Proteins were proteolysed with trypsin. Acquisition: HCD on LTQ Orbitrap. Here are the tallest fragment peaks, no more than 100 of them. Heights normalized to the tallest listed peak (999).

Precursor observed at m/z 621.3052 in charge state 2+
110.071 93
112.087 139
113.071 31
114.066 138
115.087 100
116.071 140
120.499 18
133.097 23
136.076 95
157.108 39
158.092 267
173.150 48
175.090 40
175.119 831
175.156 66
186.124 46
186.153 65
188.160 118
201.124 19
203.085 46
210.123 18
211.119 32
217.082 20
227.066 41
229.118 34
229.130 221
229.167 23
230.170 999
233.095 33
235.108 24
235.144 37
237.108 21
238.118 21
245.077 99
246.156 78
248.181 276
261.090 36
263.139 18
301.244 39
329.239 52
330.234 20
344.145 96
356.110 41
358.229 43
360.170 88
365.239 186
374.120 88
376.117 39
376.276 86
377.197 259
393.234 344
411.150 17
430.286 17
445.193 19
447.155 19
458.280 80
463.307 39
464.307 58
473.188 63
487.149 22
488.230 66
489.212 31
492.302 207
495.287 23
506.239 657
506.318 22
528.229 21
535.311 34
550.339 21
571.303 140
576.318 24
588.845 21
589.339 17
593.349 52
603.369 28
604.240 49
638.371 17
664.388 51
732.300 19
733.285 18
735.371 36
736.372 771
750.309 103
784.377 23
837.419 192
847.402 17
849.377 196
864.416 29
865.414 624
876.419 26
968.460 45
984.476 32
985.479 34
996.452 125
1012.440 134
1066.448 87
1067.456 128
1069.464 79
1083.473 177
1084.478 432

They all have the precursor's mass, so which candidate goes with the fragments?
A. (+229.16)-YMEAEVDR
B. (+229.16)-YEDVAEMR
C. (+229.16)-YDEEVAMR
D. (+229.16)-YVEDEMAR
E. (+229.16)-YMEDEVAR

(+229.16)-YVEDEMAR (D). Ion matches (b and y): 3 for A, 5 for B, 5 for C, 11 for D and 5 for E.

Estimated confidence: 0.99
Marked peaks:
- 230.170: cleaved tag
- 175.119: y1
- 736.372: b4
- 506.239: y4
- 865.414: b5
- 393.234: b1
- 158.092: y1-NH3
- 377.197: y3
- 229.130: y2-NH3
- 492.302: b2
- 849.377: y7
- 837.419: a5
- 365.239: a1
- 112.087: R-NH3 immonium
- 996.452: b6
- 750.309: y6
- 245.077: int ED
- 344.145: int VED
- 136.076: Y immonium
- 360.170: y3-NH3
- 374.120: int EDE
- 246.156: y2
- 488.230: y4-H2O
- 473.188: int VEDE
- 464.307: a2
- 593.349: a3
- 604.240: y5-NH3
- 203.085: int MA
- 968.460: a6
- 356.110: int EDE-H2O
- 227.066: int ED-H2O
- 175.090: int MA-CO
- 376.117: int DEM
- 157.108: y1-H2O
- 261.090: int EM
- 229.118: int VE
- 233.095: int EM-CO
- 489.212: y4-NH3
- 217.082: int ED-CO
- 201.124: int VE-CO
- 732.300: y6-H2O
- 447.155: int DEMA
- 733.285: y6-NH3
- 847.402: b5-H2O